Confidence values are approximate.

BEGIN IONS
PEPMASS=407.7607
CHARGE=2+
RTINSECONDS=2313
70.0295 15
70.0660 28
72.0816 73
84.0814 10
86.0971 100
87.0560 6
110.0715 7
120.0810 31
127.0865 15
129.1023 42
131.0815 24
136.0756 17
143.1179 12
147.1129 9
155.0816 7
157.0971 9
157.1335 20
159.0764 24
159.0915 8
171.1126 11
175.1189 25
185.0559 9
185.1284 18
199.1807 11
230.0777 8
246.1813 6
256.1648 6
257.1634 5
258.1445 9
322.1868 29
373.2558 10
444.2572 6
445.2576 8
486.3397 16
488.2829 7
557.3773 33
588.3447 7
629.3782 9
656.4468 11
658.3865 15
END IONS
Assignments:
- imm. V, 72.08
- imm. L/I, 86.10
- a2+, 131.08
- int. AV-CO, 143.12
- int. AL-CO, 157.13
- b2+, 159.08
- int. AV, 171.11
- y1+, 175.12
- int. AL, 185.13
- y2-NH3+, 257.16
- b3+, 258.14
- y3+, 373.26
- y4+, 486.34
- y5+, 557.38
- y6+, 656.45
Hits:
1. SAVALVVR (very high)
Matched intensity: 55%
Backbone bonds with an ion: 5 of 7
Protein's organism: Myxococcus xanthus
Order not shown by the fragments: S1-A2

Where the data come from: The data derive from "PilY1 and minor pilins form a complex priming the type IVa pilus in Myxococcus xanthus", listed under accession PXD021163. Sample from Myxococcus xanthus DK 1622. Recorded for this sample: strain: DK1622 derivative. The digesting enzyme was trypsin. Spectra were acquired on Q Exactive.